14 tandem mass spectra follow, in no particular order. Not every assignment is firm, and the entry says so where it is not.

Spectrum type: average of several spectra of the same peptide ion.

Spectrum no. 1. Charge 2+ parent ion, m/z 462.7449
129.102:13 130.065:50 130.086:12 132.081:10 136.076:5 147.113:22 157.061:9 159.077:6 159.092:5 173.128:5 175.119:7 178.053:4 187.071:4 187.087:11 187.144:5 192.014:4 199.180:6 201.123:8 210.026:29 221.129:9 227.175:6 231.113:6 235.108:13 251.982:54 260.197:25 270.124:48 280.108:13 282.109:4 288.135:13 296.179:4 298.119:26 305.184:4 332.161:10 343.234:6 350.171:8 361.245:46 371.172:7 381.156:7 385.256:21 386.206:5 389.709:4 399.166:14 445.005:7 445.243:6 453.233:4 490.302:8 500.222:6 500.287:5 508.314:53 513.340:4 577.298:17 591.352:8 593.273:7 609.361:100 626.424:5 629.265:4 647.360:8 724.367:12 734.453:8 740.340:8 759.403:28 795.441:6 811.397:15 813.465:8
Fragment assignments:
m/z 147.113: y1
m/z 260.197: y2
m/z 361.245: y3
m/z 508.314: y4
m/z 609.361: y5
m/z 305.184: y5(2+)
m/z 795.441: y6
m/z 129.102: y1-18
m/z 130.086: y1-17
m/z 343.234: y3-18
m/z 490.302: y4-18
m/z 591.352: y5-18
m/z 296.179: y5-18(2+)
m/z 389.709: y6-17(2+)
m/z 298.119: b2-18
m/z 399.166: b3-18
m/z 288.135: a2
m/z 332.161: int TFT-18
m/z 350.171: int TFT
m/z 159.092: Imm-W
Candidates:
1. EWTFTLK [0.99]

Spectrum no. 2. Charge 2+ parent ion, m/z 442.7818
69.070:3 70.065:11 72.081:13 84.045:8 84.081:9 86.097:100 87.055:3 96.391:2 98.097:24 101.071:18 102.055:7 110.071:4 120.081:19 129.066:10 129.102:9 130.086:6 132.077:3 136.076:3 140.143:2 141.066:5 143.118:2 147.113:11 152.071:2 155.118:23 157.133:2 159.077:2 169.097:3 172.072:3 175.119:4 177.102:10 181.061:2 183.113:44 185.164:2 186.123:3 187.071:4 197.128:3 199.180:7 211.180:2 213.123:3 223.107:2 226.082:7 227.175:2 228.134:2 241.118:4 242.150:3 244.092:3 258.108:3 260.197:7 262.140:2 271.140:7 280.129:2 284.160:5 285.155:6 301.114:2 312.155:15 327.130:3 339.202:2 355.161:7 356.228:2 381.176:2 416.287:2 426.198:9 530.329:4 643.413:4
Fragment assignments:
m/z 147.113: y1
m/z 260.197: y2
m/z 416.287: y4
m/z 530.329: y5
m/z 643.413: y6
m/z 129.066: b2
m/z 242.150: b3
m/z 129.102: y1-18
m/z 130.086: y1-17
m/z 101.071: a2
m/z 271.140: int NGV
m/z 285.155: int LNG
m/z 72.081: Imm-V
m/z 84.081: Imm-K-17
m/z 86.097: Imm-L/I
m/z 87.055: Imm-N
Candidates:
1. GAILNGVIK [0.99]

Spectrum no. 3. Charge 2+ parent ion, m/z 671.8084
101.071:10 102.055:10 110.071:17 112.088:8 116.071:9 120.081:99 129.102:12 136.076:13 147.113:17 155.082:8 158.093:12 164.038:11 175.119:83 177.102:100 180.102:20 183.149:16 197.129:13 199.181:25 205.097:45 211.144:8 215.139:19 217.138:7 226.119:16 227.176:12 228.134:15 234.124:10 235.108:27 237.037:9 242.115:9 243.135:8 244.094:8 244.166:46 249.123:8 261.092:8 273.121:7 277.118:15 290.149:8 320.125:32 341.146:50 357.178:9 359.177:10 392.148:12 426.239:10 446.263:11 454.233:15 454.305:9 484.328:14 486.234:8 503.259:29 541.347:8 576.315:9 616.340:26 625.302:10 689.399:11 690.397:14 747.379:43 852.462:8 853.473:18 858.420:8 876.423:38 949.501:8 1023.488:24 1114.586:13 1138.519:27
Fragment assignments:
m/z 175.119: y1
m/z 290.149: y2
m/z 503.259: y4
m/z 616.340: y5
m/z 747.379: y6
m/z 876.423: y7
m/z 1023.488: y8
m/z 1138.519: y9
m/z 205.097: b2
m/z 320.125: b3
m/z 158.093: y1-17
m/z 273.121: y2-17
m/z 486.234: y4-17
m/z 858.420: y7-18
m/z 177.102: a2
m/z 228.134: int IN
m/z 249.123: int FE-28
m/z 261.092: int EM
m/z 277.118: int FE
m/z 359.177: int MIN
m/z 392.148: int DFE
m/z 102.055: Imm-E
m/z 112.088: Imm-R-17
m/z 120.081: Imm-F
Candidates:
1. GFDFEMINVDR [0.99]

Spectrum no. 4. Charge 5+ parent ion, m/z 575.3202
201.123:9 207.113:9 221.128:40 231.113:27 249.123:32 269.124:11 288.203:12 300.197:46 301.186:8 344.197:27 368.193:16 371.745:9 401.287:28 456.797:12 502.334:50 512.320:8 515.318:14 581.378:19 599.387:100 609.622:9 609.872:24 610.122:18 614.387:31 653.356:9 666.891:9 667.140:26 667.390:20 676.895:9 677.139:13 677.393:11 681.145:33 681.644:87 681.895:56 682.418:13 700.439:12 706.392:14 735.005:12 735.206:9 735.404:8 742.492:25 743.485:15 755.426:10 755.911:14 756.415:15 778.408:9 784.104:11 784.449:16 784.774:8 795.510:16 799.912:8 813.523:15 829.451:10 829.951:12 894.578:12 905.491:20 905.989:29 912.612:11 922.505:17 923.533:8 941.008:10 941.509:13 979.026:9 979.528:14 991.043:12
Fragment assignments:
m/z 288.203: y2
m/z 401.287: y3
m/z 502.334: y4
m/z 599.387: y5
m/z 300.197: y5(2+)
m/z 700.439: y6
m/z 813.523: y7
m/z 456.797: y8(2+)
m/z 249.123: b2
m/z 581.378: y5-18
m/z 682.418: y6-18
m/z 795.510: y7-18
m/z 894.578: y8-18
m/z 231.113: b2-18
m/z 344.197: b3-18
m/z 221.128: a2
Candidates:
1. FTIAASFGNVHGVYKPGN(deam)VVLTPTILR [0.50]
2. FTIAASFGN(deam)VHGVYKPGNVVLTPTILR [0.40]

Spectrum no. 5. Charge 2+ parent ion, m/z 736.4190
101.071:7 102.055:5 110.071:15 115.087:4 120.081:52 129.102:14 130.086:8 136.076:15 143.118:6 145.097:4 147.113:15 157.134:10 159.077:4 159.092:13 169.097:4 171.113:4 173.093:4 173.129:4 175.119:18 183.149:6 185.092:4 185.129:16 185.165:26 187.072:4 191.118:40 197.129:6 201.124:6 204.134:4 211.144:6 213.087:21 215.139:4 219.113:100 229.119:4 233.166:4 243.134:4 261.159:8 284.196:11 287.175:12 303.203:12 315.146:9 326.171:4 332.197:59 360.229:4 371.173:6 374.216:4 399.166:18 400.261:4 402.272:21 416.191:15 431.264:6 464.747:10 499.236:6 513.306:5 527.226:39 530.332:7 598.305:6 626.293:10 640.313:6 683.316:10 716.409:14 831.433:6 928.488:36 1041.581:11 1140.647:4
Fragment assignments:
m/z 147.113: y1
m/z 303.203: y3
m/z 402.272: y4
m/z 530.332: y5
m/z 716.409: y6
m/z 831.433: y7
m/z 928.488: y8
m/z 464.747: y8(2+)
m/z 1041.581: y9
m/z 1140.647: y10
m/z 219.113: b2
m/z 332.197: b3
m/z 431.264: b4
m/z 129.102: y1-18
m/z 130.086: y1-17
m/z 513.306: y5-17
m/z 191.118: a2
m/z 157.134: int AL-28
m/z 183.149: int LP-28
m/z 185.092: int PD-28
m/z 185.129: int AL
m/z 211.144: int LP
m/z 213.087: int PD
m/z 284.196: int ALV
m/z 315.146: int WQ
m/z 326.171: int LPD
m/z 399.166: int PDW
m/z 527.226: int PDWQ
m/z 626.293: int PDWQV
m/z 683.316: int PDWQVG
m/z 101.071: Imm-Q
m/z 120.081: Imm-F
m/z 159.092: Imm-W
Candidates:
1. FALVLPDWQVGVK [0.99]

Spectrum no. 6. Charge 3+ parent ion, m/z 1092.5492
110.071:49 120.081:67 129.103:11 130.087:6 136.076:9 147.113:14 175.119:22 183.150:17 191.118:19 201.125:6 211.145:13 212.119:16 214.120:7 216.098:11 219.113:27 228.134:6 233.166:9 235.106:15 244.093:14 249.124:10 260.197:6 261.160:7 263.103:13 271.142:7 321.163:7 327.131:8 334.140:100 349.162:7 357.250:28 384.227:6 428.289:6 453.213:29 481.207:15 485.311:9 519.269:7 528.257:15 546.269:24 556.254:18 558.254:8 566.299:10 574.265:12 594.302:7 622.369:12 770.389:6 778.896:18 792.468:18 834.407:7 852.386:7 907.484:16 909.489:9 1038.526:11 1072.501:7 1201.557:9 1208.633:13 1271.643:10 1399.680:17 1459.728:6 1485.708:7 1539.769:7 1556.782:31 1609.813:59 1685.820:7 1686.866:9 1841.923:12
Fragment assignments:
m/z 147.113: y1
m/z 260.197: y2
m/z 357.250: y3
m/z 428.289: y4
m/z 485.311: y5
m/z 622.369: y6
m/z 909.489: y9
m/z 1038.526: y10
m/z 1208.633: y12
m/z 1459.728: y15
m/z 1556.782: y16
m/z 778.896: y16(2+)
m/z 1685.820: y17
m/z 1841.923: y19
m/z 219.113: b2
m/z 334.140: b3
m/z 481.207: b4
m/z 594.302: b5
m/z 129.103: y1-18
m/z 130.087: y1-17
m/z 1539.769: y16-17
m/z 770.389: y16-17(2+)
m/z 834.407: y17-18(2+)
m/z 191.118: a2
m/z 453.213: a4
m/z 566.299: a5
m/z 183.150: int PL-28
m/z 211.145: int PL
m/z 214.120: int NV
m/z 216.098: int TN
m/z 228.134: int IN
m/z 233.166: int FI-28
m/z 235.106: int DF-28
m/z 244.093: int NE
m/z 261.160: int FI
m/z 263.103: int DF
m/z 271.142: int NVG
m/z 349.162: int PGGH
m/z 384.227: int NVGL
m/z 519.269: int PGGHGI
m/z 110.071: Imm-H
m/z 120.081: Imm-F
Candidates:
1. FADFINETNVGLIGVEPGGHGIETGEHGAPLK [0.99]

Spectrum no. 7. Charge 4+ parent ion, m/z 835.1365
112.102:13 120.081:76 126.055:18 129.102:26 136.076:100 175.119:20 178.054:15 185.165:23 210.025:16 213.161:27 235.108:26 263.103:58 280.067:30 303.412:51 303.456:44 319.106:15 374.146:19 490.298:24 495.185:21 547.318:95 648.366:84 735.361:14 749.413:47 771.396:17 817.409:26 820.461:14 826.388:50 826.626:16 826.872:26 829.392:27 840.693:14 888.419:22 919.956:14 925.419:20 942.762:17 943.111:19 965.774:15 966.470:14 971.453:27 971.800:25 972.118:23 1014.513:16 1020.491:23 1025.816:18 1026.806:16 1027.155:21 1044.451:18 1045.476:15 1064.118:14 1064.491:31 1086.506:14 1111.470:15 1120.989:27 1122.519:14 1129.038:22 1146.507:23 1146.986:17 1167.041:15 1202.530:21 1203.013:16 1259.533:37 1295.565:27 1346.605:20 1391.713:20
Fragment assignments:
m/z 175.119: y1
m/z 490.298: y4
m/z 547.318: y5
m/z 648.366: y6
m/z 749.413: y7
m/z 820.461: y8
m/z 919.956: y17(2+)
m/z 735.361: y20(3+)
m/z 971.453: y26(3+)
m/z 1025.816: y27(3+)
m/z 263.103: b2
m/z 1259.533: b21(2+)
m/z 495.185: b4-18
m/z 1111.470: b19-18(2+)
m/z 235.108: a2
m/z 120.081: Imm-F
m/z 136.076: Imm-Y
m/z 971.800: y26(3+) isotope
m/z 972.118: y26(3+) 2nd isotope
Candidates:
1. FDYSYSQDKYSDNQARVTAYDATTGTLTR [0.90]

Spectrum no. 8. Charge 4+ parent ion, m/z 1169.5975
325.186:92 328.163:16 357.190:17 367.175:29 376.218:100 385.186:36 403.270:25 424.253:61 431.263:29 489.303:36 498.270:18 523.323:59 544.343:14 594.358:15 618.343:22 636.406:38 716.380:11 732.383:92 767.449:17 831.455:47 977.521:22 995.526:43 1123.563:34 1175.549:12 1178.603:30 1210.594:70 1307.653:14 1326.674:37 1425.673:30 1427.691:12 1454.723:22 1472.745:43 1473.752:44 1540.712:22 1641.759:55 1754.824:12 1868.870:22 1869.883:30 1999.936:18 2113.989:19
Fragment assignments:
m/z 376.218: y3
m/z 489.303: y4
m/z 618.343: y5
m/z 732.383: y6
m/z 831.455: y7
m/z 1123.563: y9
m/z 1210.594: y10
m/z 1425.673: y12
m/z 1540.712: y13
m/z 1641.759: y14
m/z 1754.824: y15
m/z 1868.870: y16
m/z 1999.936: y17
m/z 431.263: b4
m/z 544.343: b5
m/z 1178.603: b11
m/z 1472.745: b13
m/z 1307.653: b12-18
m/z 1454.723: b13-18
m/z 403.270: a4
m/z 325.186: int PVQ
m/z 367.175: int PTW-18
m/z 385.186: int PTW
m/z 424.253: int PVQV
m/z 498.270: int PTWL
m/z 523.323: int PVQVV
m/z 636.406: int PVQVVI
m/z 1473.752: b13 isotope
m/z 1869.883: y16 isotope
Candidates:
1. FIGILTEEFAGFFPTWLAPVQVVIMNITDSQSEYVNELTQK [0.90]

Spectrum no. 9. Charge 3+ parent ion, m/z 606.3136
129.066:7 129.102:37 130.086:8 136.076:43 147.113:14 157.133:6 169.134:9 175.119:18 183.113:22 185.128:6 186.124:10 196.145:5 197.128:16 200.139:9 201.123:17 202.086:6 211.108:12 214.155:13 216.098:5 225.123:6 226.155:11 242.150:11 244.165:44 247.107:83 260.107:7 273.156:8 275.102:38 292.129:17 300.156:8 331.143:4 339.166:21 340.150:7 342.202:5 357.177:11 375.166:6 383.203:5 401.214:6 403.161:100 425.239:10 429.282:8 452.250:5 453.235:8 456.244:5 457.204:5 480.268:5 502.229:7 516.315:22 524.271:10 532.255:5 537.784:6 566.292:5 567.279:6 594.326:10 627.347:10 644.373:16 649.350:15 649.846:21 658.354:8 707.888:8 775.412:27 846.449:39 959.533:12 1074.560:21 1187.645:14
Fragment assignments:
m/z 147.113: y1
m/z 244.165: y2
m/z 429.282: y4
m/z 516.315: y5
m/z 644.373: y6
m/z 775.412: y7
m/z 846.449: y8
m/z 959.533: y9
m/z 480.268: y9(2+)
m/z 1074.560: y10
m/z 537.784: y10(2+)
m/z 1187.645: y11
m/z 594.326: y11(2+)
m/z 658.354: y12(2+)
m/z 707.888: y13(2+)
m/z 275.102: b2
m/z 403.161: b3
m/z 502.229: b4
m/z 129.102: y1-18
m/z 130.086: y1-17
m/z 226.155: y2-18
m/z 627.347: y6-17
m/z 649.350: y12-18(2+)
m/z 649.846: y12-17(2+)
m/z 247.107: a2
m/z 375.166: a3
m/z 157.133: int IA-28
m/z 185.128: int IA
m/z 186.124: int GK
m/z 214.155: int QL-28
m/z 216.098: int QS
m/z 242.150: int QL
m/z 260.107: int MQ
m/z 273.156: int SGK
m/z 292.129: int YQ
m/z 300.156: int DIA
m/z 331.143: int AMQ
m/z 342.202: int LDI
m/z 357.177: int QLD
m/z 401.214: int QSGK
m/z 456.244: int VQLD
m/z 136.076: Imm-Y
Candidates:
1. E(pyro)YQVQLDIAMQSGKPK [0.99]

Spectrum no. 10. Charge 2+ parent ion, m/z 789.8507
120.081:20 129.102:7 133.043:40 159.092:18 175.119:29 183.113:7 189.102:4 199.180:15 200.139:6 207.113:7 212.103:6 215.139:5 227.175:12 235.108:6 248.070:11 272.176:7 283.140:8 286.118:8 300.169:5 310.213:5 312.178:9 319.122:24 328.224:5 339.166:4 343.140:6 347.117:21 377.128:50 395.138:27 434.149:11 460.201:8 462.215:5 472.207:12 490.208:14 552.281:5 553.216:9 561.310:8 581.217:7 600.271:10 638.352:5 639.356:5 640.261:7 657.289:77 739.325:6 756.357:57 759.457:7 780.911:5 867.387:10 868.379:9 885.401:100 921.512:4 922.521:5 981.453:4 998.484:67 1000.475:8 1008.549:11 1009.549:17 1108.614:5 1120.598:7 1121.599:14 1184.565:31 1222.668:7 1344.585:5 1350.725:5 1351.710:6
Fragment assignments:
m/z 175.119: y1
m/z 312.178: y2
m/z 472.207: y3
m/z 600.271: y4
m/z 657.289: y5
m/z 756.357: y6
m/z 885.401: y7
m/z 998.484: y8
m/z 1184.565: y9
m/z 1344.585: y10
m/z 235.108: b2
m/z 395.138: b3
m/z 581.217: b4
m/z 640.261: y5-17
m/z 739.325: y6-17
m/z 867.387: y7-18
m/z 868.379: y7-17
m/z 981.453: y8-17
m/z 377.128: b3-18
m/z 207.113: a2
m/z 553.216: a4
m/z 248.070: int SC(cam)
m/z 272.176: int WI-28
m/z 300.169: int WI
m/z 319.122: int C(cam)W-28
m/z 347.117: int C(cam)W
m/z 434.149: int SC(cam)W
m/z 460.201: int C(cam)WI
m/z 120.081: Imm-F
m/z 133.043: Imm-C(cam)
m/z 159.092: Imm-W
Candidates:
1. FSC(cam)WIEVGQC(cam)HR [0.99]

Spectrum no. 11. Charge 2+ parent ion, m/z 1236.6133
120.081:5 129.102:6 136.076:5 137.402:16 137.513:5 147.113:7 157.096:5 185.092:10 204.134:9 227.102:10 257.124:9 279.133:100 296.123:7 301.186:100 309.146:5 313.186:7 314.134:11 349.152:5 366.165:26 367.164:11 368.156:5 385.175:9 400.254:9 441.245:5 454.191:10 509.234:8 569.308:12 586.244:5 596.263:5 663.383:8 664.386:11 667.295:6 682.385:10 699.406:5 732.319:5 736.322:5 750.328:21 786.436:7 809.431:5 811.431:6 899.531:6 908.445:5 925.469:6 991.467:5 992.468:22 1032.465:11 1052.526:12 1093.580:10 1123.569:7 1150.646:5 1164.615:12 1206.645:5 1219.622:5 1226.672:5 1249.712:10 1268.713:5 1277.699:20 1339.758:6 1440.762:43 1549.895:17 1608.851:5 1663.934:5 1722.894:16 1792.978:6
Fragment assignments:
m/z 279.133: y2
m/z 366.165: y3
m/z 750.328: y7
m/z 1032.465: y10
m/z 349.152: b4
m/z 1093.580: b11
m/z 1164.615: b12
m/z 1277.699: b13
m/z 1440.762: b14
m/z 1608.851: b16
m/z 1722.894: b17
m/z 732.319: y7-18
m/z 1249.712: a13
m/z 296.123: int PES-18
m/z 314.134: int PES
m/z 385.175: int PESA
m/z 509.234: int PANPE
m/z 596.263: int PANPES
m/z 120.081: Imm-F
m/z 136.076: Imm-Y
m/z 367.164: y3 isotope
Candidates:
1. GGSFIGLNPIHALYPANPESASPY [0.90]

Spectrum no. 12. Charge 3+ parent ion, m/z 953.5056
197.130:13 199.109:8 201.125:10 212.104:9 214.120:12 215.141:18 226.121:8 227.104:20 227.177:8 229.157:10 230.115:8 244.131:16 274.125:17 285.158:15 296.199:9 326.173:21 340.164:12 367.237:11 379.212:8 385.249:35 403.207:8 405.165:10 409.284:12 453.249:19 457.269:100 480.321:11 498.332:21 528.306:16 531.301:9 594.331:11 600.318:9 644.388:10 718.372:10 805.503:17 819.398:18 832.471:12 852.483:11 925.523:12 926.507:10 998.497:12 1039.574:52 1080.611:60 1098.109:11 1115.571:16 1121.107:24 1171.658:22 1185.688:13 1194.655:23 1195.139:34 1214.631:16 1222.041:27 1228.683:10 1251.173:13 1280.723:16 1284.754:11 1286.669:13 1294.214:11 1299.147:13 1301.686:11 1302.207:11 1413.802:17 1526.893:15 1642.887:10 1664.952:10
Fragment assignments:
m/z 403.207: y3
m/z 531.301: y4
m/z 644.388: y5
m/z 1185.688: y10
m/z 1284.754: y11
m/z 1413.802: y12
m/z 1526.893: y13
m/z 832.471: y14(2+)
m/z 925.523: y15(2+)
m/z 1039.574: y17(2+)
m/z 1121.107: y18(2+)
m/z 1194.655: y19(2+)
m/z 1251.173: y20(2+)
m/z 1301.686: y21(2+)
m/z 1228.683: b22(2+)
m/z 340.164: b5-18
m/z 453.249: b6-18
m/z 600.318: b7-18
m/z 226.121: int AAT-18
m/z 244.131: int AAT
m/z 1195.139: y19(2+) isotope
m/z 1302.207: y21(2+) isotope
Candidates:
1. GGAATLFYPMWHLEVESLLVLKNNR [0.99]

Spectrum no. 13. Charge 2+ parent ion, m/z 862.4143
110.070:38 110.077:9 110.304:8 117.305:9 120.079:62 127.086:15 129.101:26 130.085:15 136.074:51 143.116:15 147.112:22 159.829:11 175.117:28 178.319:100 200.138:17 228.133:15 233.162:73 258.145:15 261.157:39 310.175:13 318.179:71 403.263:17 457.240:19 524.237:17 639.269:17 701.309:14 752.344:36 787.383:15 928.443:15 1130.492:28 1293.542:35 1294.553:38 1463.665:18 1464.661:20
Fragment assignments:
m/z 147.112: y1
m/z 310.175: y2
m/z 457.240: y3
m/z 701.309: y5
m/z 928.443: y7
m/z 1130.492: y9
m/z 1293.542: y10
m/z 1463.665: y12
m/z 261.157: b2
m/z 318.179: b3
m/z 129.101: y1-18
m/z 130.085: y1-17
m/z 233.162: a2
m/z 200.138: int NL-28
m/z 228.133: int NL
m/z 120.079: Imm-F
m/z 136.074: Imm-Y
m/z 1294.553: y10 isotope
m/z 1464.661: y12 isotope
Candidates:
1. FLGIYSN(deam)NLDEFYK [0.90]
2. FLGIYSNN(deam)LDEFYK [0.05]

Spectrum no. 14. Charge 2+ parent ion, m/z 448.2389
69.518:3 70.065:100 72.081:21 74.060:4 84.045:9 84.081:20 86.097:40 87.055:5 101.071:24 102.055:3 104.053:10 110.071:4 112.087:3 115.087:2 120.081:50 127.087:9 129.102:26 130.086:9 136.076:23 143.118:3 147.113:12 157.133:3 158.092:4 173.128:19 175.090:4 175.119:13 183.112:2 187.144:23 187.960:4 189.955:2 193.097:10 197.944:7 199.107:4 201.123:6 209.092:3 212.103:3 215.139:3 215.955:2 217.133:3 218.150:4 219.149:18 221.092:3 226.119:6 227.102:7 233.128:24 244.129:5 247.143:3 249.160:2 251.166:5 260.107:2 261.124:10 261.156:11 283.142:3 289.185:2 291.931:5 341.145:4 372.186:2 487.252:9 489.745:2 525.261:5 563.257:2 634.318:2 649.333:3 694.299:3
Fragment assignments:
m/z 147.113: y1
m/z 218.150: y2
m/z 289.185: y3
m/z 649.333: y7
m/z 247.143: b2
m/z 129.102: y1-18
m/z 130.086: y1-17
m/z 201.123: y2-17
m/z 219.149: a2
m/z 260.107: int GMA
m/z 72.081: Imm-V
m/z 74.060: Imm-T
m/z 84.081: Imm-K-17
m/z 104.053: Imm-M
m/z 120.081: Imm-F
Candidates:
1. FVATGMAAK [0.99]

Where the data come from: The material is from Escherichia coli. Peptides were fragmented with HCD.